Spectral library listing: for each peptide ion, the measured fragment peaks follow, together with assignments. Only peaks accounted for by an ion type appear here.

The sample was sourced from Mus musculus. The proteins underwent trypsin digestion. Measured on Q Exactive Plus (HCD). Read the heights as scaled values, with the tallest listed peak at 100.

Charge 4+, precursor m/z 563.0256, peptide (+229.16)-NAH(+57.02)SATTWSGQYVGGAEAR
822.407|12% (y8)
714.344|13% (b11 2+)
659.341|29% (y7)
650.316|6% (b10 2+)
641.310|9% (b10-H2O 2+)
621.804|8% (b9 2+)
612.800|12% (b9-H2O 2+)
578.288|5% (b8 2+)
569.284|6% (b8-H2O 2+)
560.277|94% (y6)
503.256|13% (y5)
485.250|18% (b7 2+)
476.244|30% (b7-H2O 2+)
434.726|13% (b6 2+)
425.720|26% (b6-H2O 2+)
415.249|6% (b2)
384.202|15% (b5 2+)
375.197|11% (y3)
348.684|14% (b4 2+)
305.168|16% (b3 2+)
246.155|32% (y2)
229.129|8% (y2-NH3)
201.086|5% (internal AE)
186.087|17% (internal GQ)
175.118|21% (y1)
159.091|18% (imm W)
158.092|11% (y1-NH3)
145.060|7% (internal SG)
136.075|100% (imm Y)
101.071|8% (imm Q)
Reliability: 90%